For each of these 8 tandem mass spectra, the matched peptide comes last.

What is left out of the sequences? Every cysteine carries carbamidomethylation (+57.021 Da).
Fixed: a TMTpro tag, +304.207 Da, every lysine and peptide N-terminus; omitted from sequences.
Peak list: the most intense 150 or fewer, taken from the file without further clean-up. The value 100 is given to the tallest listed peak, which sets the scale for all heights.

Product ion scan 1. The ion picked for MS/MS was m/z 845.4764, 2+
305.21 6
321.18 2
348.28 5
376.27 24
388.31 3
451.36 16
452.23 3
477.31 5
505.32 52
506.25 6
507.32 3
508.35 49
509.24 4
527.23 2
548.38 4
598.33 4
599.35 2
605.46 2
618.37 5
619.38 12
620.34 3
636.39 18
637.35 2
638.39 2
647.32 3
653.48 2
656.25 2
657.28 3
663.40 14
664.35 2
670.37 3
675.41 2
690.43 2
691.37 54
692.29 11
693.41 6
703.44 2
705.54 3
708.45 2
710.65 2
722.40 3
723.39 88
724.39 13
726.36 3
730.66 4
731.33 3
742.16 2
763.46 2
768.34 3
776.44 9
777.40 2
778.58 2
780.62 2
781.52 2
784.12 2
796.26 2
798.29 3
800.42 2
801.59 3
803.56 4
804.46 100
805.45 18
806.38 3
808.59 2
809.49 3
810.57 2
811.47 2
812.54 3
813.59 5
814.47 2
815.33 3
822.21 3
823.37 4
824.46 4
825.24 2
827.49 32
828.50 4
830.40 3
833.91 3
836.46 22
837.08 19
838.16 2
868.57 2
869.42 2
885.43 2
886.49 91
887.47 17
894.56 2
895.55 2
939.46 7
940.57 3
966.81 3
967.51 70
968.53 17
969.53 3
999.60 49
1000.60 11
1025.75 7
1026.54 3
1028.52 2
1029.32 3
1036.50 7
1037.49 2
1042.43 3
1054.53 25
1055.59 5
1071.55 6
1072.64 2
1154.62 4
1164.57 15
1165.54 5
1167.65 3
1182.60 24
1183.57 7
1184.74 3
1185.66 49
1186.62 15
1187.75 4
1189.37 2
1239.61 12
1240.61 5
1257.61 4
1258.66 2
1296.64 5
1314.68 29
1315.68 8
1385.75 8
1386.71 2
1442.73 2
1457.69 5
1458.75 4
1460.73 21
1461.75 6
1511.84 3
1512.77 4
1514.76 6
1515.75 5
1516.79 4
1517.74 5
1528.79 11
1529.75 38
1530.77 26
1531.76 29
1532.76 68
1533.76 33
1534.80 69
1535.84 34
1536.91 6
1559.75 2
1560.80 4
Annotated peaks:
  451.36 y1 +K
  508.35 y2 +G
  636.39 y3 +Q
  723.39 y4 +S
  886.49 y5 +Y
  999.60 y6 +L
  1185.66 y7 +W
  1314.68 y8 +E
  376.27 b1 +A
  505.32 b2 +E
  691.37 b3 +W
  804.46 b4 +L
  967.51 b5 +Y
  1054.53 b6 +S
  1182.60 b7 +Q
  1239.61 b8 +G
  618.37 y3-H2O
  619.38 y3-NH3
  868.57 y5-H2O
  1167.65 y7-H2O
  1296.64 y8-H2O
  1036.50 b6-H2O
  1164.57 b7-H2O
  348.28 a1
  477.31 a2
  663.40 a3
  776.44 a4
  1154.62 a7
  836.46 parent-H2O(2+)
  452.23 y1 iso1
  506.25 b2 iso1
  509.24 y2 iso1
  620.34 y3-NH3 iso1
  637.35 y3 iso1
  692.29 b3 iso1
  724.39 y4 iso1
  805.45 b4 iso1
  887.47 y5 iso1
  968.53 b5 iso1
  1000.60 y6 iso1
  1037.49 b6-H2O iso1
  1055.59 b6 iso1
  1183.57 b7 iso1
  1186.62 y7 iso1
  1240.61 b8 iso1
  1315.68 y8 iso1
What it could be: {"AEWLYSQGK": 0.99}
Share of listed intensity explained: 60%; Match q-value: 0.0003

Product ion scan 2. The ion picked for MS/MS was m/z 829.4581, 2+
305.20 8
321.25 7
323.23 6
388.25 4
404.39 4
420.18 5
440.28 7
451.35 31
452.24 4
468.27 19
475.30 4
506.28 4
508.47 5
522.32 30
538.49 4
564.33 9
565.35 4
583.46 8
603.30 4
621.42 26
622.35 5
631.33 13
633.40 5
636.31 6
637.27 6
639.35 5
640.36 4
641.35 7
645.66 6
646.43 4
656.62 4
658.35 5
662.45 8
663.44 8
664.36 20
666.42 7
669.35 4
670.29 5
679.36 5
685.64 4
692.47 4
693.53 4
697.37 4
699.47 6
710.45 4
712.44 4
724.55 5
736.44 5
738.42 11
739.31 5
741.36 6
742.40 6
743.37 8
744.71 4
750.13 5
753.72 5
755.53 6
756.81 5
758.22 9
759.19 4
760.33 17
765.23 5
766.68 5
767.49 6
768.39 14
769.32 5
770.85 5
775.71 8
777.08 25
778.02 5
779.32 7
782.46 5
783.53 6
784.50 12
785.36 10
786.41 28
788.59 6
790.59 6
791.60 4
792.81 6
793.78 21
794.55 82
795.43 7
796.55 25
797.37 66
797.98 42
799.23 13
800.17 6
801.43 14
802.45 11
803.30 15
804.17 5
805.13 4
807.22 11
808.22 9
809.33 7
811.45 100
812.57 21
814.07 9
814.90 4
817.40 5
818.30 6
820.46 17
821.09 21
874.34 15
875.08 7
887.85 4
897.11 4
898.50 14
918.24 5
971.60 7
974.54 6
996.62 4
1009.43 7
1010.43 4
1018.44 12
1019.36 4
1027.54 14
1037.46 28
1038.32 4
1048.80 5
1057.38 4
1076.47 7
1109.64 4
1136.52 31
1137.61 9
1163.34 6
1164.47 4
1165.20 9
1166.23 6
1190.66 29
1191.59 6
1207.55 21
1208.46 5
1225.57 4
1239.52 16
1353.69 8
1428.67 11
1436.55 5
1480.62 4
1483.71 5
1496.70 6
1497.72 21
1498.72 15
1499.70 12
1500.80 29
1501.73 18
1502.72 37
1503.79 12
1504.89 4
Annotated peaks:
  451.35 y1 +K
  522.32 y2 +A
  621.42 y3 +V
  784.50 y4 +Y
  898.50 y5 +N
  1027.54 y6 +E
  1190.66 y7 +Y
  468.27 b1 +Y
  631.33 b2 +Y
  760.33 b3 +E
  874.34 b4 +N
  1037.46 b5 +Y
  1136.52 b6 +V
  1207.55 b7 +A
  742.40 b3-H2O
  440.28 a1
  820.46 parent-H2O(2+)
  452.24 y1 iso1
  622.35 y3 iso1
  1038.32 b5 iso1
  1137.61 b6 iso1
  1191.59 y7 iso1
  1208.46 b7 iso1
What it could be: {"YYENYVAK": 0.99}
Share of listed intensity explained: 22%; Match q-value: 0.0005

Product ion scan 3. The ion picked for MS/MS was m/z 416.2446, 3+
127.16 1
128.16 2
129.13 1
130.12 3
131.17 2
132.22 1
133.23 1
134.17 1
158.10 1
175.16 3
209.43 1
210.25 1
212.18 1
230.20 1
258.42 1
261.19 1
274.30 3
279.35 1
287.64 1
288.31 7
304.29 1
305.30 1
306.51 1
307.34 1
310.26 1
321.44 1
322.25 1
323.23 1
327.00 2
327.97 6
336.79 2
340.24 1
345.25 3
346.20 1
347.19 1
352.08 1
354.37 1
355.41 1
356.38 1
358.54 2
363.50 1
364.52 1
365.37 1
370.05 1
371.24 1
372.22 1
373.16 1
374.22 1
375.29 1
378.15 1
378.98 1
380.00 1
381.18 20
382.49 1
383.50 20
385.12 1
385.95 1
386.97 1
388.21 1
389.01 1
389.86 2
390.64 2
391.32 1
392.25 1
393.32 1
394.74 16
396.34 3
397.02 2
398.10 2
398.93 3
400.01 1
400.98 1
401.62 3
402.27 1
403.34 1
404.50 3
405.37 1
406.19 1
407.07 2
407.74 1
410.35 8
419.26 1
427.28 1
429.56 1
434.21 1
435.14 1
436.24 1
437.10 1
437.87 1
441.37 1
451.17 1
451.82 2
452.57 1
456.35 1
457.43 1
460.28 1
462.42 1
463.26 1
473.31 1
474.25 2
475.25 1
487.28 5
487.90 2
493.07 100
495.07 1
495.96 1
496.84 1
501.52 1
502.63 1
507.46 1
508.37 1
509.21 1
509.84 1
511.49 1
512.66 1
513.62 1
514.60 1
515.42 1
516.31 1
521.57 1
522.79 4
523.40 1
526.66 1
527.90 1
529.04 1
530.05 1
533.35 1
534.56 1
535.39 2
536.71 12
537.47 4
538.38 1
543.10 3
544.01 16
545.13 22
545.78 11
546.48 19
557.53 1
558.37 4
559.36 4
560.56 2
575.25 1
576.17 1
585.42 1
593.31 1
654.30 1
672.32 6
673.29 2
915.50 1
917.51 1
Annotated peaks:
  175.16 y1 +R
  274.30 y2 +V
  345.25 y3 +A
  451.82 b5(2+)
  487.28 b6(2+) +A
  536.71 b7(2+) +V
  410.35 parent-H2O(3+)
What it could be: {"NRPTEAVR": 0.90}
Share of listed intensity explained: 9%; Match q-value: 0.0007

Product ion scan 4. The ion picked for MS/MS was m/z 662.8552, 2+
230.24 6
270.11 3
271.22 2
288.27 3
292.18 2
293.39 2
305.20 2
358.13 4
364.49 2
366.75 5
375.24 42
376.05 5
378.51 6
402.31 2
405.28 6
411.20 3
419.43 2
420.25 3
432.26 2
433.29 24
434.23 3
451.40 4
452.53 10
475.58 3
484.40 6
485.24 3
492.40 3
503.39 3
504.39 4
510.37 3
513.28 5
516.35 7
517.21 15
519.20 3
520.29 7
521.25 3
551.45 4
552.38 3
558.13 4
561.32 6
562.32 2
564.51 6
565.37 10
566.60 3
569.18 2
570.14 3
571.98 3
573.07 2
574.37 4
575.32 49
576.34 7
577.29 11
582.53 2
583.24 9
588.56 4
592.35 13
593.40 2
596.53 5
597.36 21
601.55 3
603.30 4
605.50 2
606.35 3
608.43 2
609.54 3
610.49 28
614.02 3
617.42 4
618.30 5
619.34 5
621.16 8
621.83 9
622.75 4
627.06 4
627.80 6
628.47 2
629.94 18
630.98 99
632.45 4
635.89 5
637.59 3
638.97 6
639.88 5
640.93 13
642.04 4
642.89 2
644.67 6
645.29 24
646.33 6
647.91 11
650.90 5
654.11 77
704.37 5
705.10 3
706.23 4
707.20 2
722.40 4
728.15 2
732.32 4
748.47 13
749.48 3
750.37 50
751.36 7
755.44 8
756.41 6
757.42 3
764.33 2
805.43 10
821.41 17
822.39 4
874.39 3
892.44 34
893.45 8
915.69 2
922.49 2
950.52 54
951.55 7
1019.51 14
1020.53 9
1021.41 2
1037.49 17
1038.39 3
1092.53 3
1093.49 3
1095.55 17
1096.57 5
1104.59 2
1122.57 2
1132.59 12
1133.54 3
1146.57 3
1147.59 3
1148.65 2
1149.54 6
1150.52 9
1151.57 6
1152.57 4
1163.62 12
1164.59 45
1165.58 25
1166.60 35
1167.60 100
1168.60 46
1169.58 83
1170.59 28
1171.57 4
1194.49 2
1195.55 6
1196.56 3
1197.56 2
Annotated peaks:
  375.24 y3 +SIR
  575.32 y5 +AE
  704.37 y6 +E
  805.43 y7 +T
  892.44 y8 +S
  433.29 b1 +Q
  520.29 b2 +S
  750.37 b4 +TE
  821.41 b5 +A
  950.52 b6 +E
  1037.49 b7 +S
  1150.52 b8 +I
  874.39 y8-H2O
  603.30 b3-H2O
  1019.51 b7-H2O
  1132.59 b8-H2O
  405.28 a1
  492.40 a2
  654.11 parent-H2O(2+)
  376.05 y3 iso1
  434.23 b1 iso1
  521.25 b2 iso1
  576.34 y5 iso1
  751.36 b4 iso1
  822.39 b5 iso1
  893.45 y8 iso1
  951.55 b6 iso1
  1038.39 b7 iso1
  1151.57 b8 iso1
What it could be: {"QSTEAESIR": 0.99}
Share of listed intensity explained: 32%; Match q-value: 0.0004

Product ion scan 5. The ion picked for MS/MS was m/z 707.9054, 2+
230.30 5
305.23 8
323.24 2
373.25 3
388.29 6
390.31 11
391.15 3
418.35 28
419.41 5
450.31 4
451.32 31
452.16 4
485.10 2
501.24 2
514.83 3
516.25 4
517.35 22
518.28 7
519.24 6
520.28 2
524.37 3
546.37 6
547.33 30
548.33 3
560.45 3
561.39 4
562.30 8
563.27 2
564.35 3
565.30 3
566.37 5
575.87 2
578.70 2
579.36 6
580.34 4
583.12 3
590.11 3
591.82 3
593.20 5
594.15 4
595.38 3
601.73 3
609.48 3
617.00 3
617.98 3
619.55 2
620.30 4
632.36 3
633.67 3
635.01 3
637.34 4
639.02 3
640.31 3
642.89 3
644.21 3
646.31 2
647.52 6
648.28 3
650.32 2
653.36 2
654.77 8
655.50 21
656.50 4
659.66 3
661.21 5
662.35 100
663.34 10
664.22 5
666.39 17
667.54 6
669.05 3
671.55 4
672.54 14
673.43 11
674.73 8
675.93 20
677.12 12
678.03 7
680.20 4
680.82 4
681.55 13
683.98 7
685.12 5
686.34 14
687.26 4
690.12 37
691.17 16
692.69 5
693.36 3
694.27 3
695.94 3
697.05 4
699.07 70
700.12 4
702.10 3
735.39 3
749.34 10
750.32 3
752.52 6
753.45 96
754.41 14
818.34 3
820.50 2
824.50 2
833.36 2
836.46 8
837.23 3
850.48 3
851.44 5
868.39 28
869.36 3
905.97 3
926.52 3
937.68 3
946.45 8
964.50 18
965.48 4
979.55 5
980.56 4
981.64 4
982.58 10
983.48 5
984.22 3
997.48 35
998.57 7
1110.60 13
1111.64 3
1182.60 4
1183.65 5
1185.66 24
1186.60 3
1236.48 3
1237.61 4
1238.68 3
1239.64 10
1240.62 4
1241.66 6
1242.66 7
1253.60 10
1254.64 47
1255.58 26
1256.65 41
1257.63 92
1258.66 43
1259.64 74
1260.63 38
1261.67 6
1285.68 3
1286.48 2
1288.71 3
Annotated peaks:
  451.32 y1 +K
  579.36 y2 +Q
  666.39 y3 +S
  753.45 y4 +S
  868.39 y5 +D
  997.48 y6 +E
  418.35 b1 +L
  547.33 b2 +E
  662.35 b3 +D
  749.34 b4 +S
  836.46 b5 +S
  964.50 b6 +Q
  561.39 y2-H2O
  562.30 y2-NH3
  735.39 y4-H2O
  850.48 y5-H2O
  851.44 y5-NH3
  946.45 b6-H2O
  390.31 a1
  699.07 parent-H2O(2+)
  419.41 b1 iso1
  452.16 y1 iso1
  548.33 b2 iso1
  563.27 y2-NH3 iso1
  663.34 b3 iso1
  667.54 y3 iso1
  750.32 b4 iso1
  754.41 y4 iso1
  869.36 y5 iso1
  965.48 b6 iso1
  998.57 y6 iso1
What it could be: {"LEDSSQK": 0.99}
Share of listed intensity explained: 37%; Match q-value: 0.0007

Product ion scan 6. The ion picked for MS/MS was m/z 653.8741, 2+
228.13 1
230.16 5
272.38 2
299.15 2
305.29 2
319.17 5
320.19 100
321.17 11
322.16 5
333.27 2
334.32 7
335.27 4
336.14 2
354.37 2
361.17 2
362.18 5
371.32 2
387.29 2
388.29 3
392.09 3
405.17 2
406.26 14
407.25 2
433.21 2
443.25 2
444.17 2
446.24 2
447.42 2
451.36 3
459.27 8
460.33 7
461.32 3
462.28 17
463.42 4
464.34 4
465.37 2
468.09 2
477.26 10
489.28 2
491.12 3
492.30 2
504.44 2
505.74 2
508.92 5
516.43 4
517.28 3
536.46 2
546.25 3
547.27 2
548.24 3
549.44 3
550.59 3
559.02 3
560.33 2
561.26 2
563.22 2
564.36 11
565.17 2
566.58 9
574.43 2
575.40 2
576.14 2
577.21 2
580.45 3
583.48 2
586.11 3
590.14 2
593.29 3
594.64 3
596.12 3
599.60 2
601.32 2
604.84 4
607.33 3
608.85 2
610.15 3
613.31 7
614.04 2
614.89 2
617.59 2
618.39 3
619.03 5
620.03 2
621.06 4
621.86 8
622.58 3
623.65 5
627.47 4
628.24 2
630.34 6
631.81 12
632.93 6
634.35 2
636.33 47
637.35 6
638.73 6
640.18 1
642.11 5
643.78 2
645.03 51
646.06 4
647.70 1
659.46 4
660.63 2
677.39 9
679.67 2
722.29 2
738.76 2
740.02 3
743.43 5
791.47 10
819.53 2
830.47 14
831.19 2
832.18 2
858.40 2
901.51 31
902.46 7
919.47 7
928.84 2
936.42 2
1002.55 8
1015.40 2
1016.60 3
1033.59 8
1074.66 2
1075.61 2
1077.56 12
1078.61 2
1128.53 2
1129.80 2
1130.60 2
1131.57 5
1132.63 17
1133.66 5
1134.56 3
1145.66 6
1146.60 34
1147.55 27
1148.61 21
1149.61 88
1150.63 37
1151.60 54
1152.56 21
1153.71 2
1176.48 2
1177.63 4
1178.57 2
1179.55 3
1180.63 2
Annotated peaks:
  388.29 y3 +NVR
  630.34 y5 +NQ
  743.43 y6 +I
  830.47 y7 +S
  901.51 y8 +A
  406.26 b1 +T
  477.26 b2 +A
  564.36 b3 +S
  677.39 b4 +I
  791.47 b5 +N
  919.47 b6 +Q
  1033.59 b7 +N
  1132.63 b8 +V
  613.31 y5-NH3
  459.27 b2-H2O
  546.25 b3-H2O
  659.46 b4-H2O
  1016.60 b7-NH3
  645.03 parent-H2O(2+)
  407.25 b1 iso1
  565.17 b3 iso1
  660.63 b4-H2O iso1
  1133.66 b8 iso1
What it could be: {"TASINQNVR": 0.99}
Share of listed intensity explained: 22%; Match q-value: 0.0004

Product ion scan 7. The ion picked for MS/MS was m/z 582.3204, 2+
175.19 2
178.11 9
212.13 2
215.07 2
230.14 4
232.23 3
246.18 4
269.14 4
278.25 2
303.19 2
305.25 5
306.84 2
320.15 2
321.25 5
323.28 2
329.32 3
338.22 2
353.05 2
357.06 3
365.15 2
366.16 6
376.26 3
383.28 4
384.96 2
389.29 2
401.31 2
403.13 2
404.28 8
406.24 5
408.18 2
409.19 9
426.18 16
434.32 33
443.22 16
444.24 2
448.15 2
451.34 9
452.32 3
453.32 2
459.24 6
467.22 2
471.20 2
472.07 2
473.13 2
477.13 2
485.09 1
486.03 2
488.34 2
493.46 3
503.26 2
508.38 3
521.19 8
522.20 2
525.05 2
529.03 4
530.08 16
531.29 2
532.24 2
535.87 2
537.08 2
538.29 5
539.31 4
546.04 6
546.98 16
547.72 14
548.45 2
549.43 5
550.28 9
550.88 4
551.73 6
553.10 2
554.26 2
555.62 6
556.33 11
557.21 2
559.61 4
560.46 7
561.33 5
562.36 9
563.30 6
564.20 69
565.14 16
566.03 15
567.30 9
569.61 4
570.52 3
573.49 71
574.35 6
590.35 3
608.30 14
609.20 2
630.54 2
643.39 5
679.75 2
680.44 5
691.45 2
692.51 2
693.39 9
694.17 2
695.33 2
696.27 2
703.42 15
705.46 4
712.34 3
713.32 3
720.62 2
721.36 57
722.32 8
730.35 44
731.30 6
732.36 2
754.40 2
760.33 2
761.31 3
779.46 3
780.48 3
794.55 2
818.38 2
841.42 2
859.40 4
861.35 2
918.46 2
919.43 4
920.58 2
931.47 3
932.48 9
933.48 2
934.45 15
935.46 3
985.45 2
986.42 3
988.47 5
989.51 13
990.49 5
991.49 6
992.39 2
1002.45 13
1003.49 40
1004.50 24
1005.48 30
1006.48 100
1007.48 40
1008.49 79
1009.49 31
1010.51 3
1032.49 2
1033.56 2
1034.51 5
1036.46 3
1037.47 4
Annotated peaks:
  443.22 y4
  556.33 y5 +L
  643.39 y6 +S
  730.35 y7 +S
  434.32 b1 +E
  521.19 b2 +S
  608.30 b3 +S
  721.36 b4 +L
  932.48 b6 +PN
  989.51 b7 +G
  426.18 y4-NH3
  712.34 y7-H2O
  713.32 y7-NH3
  590.35 b3-H2O
  703.42 b4-H2O
  406.24 a1
  693.39 a4
  573.49 parent-H2O(2+)
  444.24 y4 iso1
  522.20 b2 iso1
  557.21 y5 iso1
  609.20 b3 iso1
  722.32 b4 iso1
  731.30 y7 iso1
  933.48 b6 iso1
  990.49 b7 iso1
What it could be: {"ESSLPNGR": 0.99}
Share of listed intensity explained: 29%; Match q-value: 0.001

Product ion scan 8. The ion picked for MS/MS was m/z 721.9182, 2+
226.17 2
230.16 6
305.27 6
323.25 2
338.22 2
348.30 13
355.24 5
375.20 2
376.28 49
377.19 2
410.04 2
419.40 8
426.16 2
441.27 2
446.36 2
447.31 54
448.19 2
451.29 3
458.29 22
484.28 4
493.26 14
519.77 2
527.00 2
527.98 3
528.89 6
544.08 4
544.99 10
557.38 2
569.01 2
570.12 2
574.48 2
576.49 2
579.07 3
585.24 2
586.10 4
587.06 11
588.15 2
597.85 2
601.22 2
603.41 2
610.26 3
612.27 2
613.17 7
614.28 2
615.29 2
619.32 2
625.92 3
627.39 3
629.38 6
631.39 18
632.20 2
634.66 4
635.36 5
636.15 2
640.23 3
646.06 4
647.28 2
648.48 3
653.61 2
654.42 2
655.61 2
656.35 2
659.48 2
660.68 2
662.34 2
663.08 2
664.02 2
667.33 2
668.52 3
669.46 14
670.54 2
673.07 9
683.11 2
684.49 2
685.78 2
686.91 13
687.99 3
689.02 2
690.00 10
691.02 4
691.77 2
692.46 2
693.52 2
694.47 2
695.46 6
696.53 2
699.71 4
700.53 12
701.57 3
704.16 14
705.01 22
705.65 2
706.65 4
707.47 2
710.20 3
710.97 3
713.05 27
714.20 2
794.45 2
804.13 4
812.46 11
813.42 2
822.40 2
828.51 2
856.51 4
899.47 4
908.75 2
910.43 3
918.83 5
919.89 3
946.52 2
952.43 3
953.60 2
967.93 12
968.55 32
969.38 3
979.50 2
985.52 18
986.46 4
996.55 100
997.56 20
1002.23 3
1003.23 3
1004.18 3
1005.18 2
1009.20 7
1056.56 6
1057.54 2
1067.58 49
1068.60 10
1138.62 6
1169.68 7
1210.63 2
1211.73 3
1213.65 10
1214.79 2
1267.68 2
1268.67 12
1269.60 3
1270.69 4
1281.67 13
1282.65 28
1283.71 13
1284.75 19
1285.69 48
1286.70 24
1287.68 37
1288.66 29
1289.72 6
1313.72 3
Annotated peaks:
  458.29 y4
  812.46 y7 +PQE
  899.47 y8 +S
  996.55 y9 +P
  1067.58 y10 +A
  376.28 b1 +A
  447.31 b2 +A
  631.39 b4 +PS
  856.51 b6 +PQ
  985.52 b7 +E
  1056.56 b8 +A
  1169.68 b9 +L
  1268.67 b10 +V
  794.45 y7-H2O
  968.55 b7-NH3
  348.30 a1
  828.51 a6
  713.05 parent-H2O(2+)
  377.19 b1 iso1
  448.19 b2 iso1
  632.20 b4 iso1
  813.42 y7 iso1
  969.38 b7-NH3 iso1
  986.46 b7 iso1
  997.56 y9 iso1
  1057.54 b8 iso1
  1068.60 y10 iso1
  1269.60 b10 iso1
What it could be: {"AAPSPQEALVR": 0.99}
Share of listed intensity explained: 42%; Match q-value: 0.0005

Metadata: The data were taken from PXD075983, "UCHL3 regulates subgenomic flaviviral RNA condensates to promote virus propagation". Origin (species): Homo sapiens. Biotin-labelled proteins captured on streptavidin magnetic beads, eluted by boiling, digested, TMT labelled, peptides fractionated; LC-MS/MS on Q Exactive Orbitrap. Sample conditions: strain: HEK293; material: streptavidin pulldown of cell lysate; extract: biotinylated proteins (BASU proximity labelling, streptavidin enrichment); mixed conditions: ZIKV sfRNA-BoxB or control RNA motif, Zika virus or mock infection. For digestion, trypsin was used. Instrument: Q Exactive HF (fragmentation by CID). The fragment scans are low resolution (about ±0.5 m/z).